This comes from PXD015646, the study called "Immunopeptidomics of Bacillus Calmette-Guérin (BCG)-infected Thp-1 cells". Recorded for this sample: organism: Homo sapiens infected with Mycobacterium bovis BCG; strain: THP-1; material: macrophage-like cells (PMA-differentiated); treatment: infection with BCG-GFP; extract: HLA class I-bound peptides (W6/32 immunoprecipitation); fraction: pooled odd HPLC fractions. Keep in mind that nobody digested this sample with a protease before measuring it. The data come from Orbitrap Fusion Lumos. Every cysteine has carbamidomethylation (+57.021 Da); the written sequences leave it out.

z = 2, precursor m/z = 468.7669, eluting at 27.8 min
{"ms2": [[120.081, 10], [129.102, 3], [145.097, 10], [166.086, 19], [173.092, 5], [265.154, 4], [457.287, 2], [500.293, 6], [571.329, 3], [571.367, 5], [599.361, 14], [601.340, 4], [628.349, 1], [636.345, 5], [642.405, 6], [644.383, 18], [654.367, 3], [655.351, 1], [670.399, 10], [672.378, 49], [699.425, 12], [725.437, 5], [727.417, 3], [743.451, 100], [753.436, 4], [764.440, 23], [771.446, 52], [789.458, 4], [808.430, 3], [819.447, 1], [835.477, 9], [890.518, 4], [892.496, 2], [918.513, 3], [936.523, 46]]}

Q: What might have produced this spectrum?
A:
1) TAKRSGAVF [0.99]

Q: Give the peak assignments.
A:
- 166.086: y_1
- 265.154: y_2
- 636.345: y_6
- 764.440: y_7
- 835.477: y_8
- 173.092: b_2
- 457.287: b_4
- 601.340: b_6
- 672.378: b_7
- 771.446: b_8
- 654.367: b_7-H2O
- 655.351: b_7-NH3
- 753.436: b_8-H2O
- 145.097: a_2
- 644.383: a_7
- 743.451: a_8
- 936.523: p
- 120.081: imm(F)

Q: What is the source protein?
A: UBX domain-containing protein 4 (UBXN4, Q92575, Homo sapiens), residues 14 to 22.

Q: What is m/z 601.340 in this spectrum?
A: It is b_6 at m/z 601.340: the first 6 residues (TAKRSG), charge 1+.

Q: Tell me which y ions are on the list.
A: y1, y2, y6, y7 and y8.